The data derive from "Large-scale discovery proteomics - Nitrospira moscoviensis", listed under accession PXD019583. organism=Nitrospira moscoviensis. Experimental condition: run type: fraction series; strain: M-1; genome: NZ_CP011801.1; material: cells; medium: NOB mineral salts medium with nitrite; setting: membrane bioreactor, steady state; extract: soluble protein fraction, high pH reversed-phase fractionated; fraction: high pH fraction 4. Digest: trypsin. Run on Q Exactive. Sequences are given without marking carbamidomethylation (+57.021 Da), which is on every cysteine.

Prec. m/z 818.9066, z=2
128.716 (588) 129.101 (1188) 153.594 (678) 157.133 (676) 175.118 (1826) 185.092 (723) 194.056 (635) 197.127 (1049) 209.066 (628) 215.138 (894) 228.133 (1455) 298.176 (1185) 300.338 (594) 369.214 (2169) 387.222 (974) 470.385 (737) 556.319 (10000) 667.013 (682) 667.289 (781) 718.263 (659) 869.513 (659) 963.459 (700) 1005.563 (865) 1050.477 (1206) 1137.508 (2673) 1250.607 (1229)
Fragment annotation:
* 175.118 = y(1)
* 556.319 = y(6)
* 963.459 = y(9)
* 1050.477 = y(10)
* 1137.508 = y(11)
* 1250.607 = y(12)
* 215.138 = b(2)
* 387.222 = b(4)
* 197.127 = b(2)-18
* 298.176 = b(3)-18
* 369.214 = b(4)-18
* 228.133 = int. GVA
Best hit: ITTAISSEYDPGGVAR
Confidence: 90%
Molecular formula: C70H113N19O26
Protein: Uncharacterized protein (NITMOv2_4842, A0A0K2GJS9)
Species: Nitrospira moscoviensis
Residues the ladder does not order: I1-T2, T3-A4, E8-D10, P11-A15